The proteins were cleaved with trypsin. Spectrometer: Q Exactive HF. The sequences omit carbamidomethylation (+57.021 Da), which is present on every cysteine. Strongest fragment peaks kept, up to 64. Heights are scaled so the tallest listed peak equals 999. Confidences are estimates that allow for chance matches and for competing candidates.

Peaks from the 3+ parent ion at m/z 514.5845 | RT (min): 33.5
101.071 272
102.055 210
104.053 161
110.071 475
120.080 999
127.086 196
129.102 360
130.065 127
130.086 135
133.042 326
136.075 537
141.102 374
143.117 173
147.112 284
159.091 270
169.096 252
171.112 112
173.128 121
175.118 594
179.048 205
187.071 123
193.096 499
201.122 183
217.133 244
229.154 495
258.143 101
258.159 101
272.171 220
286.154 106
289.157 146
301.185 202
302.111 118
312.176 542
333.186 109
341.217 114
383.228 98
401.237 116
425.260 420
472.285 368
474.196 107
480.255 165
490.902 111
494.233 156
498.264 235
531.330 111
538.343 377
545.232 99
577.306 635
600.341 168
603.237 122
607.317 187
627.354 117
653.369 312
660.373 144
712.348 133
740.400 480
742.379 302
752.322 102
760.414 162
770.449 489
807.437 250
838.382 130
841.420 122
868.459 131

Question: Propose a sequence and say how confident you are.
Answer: APFDNEQSDLIHR [0.99]

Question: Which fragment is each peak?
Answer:
immonium Q	101.071
immonium E	102.055
immonium H	110.071
immonium F	120.080
a(2)	141.102
b(2)	169.096
y(1)	175.118
y(2)	312.176
y(3)	425.260
PFDN internal	474.196
y(12)+++	490.902
y(4)	538.343
b(5)	545.232
PFDNE internal	603.237
y(5)	653.369
y(6)	740.400
y(7)	868.459